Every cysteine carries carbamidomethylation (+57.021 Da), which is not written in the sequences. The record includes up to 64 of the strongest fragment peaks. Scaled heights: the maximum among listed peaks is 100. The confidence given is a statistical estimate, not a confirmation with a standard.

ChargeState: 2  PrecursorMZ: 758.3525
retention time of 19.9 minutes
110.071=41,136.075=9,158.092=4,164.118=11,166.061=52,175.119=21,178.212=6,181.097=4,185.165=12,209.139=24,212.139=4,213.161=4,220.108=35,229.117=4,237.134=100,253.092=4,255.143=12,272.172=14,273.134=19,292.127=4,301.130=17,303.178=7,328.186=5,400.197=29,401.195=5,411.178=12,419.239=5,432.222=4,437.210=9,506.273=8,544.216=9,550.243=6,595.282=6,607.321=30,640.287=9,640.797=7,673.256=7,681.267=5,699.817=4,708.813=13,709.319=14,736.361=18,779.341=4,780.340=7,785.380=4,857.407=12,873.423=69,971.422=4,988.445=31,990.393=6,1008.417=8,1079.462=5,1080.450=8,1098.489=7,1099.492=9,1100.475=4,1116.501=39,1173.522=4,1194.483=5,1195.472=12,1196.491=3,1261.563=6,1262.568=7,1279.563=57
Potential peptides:
#1 VHYQDHETSFPR (almost certain, 99%)
Modified residues: none
Monoisotopic mass: 1514.6902 Da
Bond coverage: 11 of 11
Identified fragments: 110.071 is H immonium, 136.075 is Y immonium, 158.092 is y1-NH3, 175.119 is y1, 209.139 is a2, 237.134 is b2, 253.092 is internal DH, 255.143 is y2-NH3, 272.172 is y2, 273.134 is internal HY-CO, 292.127 is internal YQ, 301.130 is internal HY, 400.197 is b3, 419.239 is y3, 437.210 is y7++, 506.273 is y4, 544.216 is internal HYQD, 550.243 is y9-NH3++, 607.321 is y5, 640.287 is y10++, 699.817 is y11-H2O++, 708.813 is y11++, 709.319 is y11++ isotope, 736.361 is y6, 780.340 is b6, 873.423 is y7, 971.422 is y8-NH3, 988.445 is y8, 1079.462 is b9-H2O, 1098.489 is y9-H2O, 1099.492 is y9-H2O isotope, 1116.501 is y9, 1261.563 is y10-H2O, 1262.568 is y10-H2O isotope, 1279.563 is y10

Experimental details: Recorded for this sample: run type: standard. Peptides were fragmented with HCD. No biological sample was used; the peptides were synthesised.